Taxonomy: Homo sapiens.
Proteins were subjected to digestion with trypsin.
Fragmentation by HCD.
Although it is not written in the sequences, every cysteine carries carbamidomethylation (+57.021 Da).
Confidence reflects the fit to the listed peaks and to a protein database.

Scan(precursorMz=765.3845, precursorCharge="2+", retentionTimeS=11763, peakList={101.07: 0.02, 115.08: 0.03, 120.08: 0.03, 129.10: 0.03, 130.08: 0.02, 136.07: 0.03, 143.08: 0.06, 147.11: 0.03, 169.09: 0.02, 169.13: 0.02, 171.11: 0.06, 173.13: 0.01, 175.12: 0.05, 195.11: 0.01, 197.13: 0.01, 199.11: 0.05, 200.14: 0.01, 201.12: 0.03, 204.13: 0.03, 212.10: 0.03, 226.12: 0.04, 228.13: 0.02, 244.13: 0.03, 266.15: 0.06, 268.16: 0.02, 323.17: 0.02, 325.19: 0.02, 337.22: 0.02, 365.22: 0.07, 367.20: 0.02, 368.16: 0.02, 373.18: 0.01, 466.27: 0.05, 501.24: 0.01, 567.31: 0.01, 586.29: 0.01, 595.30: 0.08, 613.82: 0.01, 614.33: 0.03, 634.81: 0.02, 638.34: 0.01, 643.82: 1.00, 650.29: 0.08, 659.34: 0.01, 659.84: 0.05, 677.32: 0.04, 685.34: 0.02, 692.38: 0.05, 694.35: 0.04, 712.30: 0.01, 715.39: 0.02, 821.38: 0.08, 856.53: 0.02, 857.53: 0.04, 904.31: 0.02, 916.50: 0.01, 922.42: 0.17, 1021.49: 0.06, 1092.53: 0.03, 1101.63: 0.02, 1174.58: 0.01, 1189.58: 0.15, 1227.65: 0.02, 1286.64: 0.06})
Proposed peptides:
1. (+43.01)-VTPPAVTGSPEFER (confidence 0.99)
PTMs: carbamylation on the N-terminus; Precursor error: +1.5 ppm; Intensity explained: 74%; Bond coverage: 9 of 13; Protein match: Microsomal glutathione S-transferase 2 (MGST2, Q99735); Residues: 35-48; Taxon: Homo sapiens; Residues whose order the peaks leave open: G8-S9, P10-E13
Assignments:
- y12++, 643.82
- y8, 922.42
- y11, 1189.58
- y7, 821.38
- y11++, 595.30
- internal-PPAV, 365.22
- internal-AV, 171.11
- y12, 1286.64
- b1, 143.08
- internal-PPA, 266.15
- y9, 1021.49
- internal-TP, 199.11
- internal-PPAVT, 466.27
- y1, 175.12
- y13++, 694.35
- y5, 677.32
- b2-H2O, 226.12
- y10, 1092.53
- internal-VT, 201.12
- a1, 115.08
- b2, 244.13
- Imm-F, 120.08
- internal-PAV, 268.16
- y12-H2O++, 634.81
- b3-H2O, 323.17
- y13-H2O++, 685.34
- internal-TPPA, 367.20
- y11-H2O++, 586.29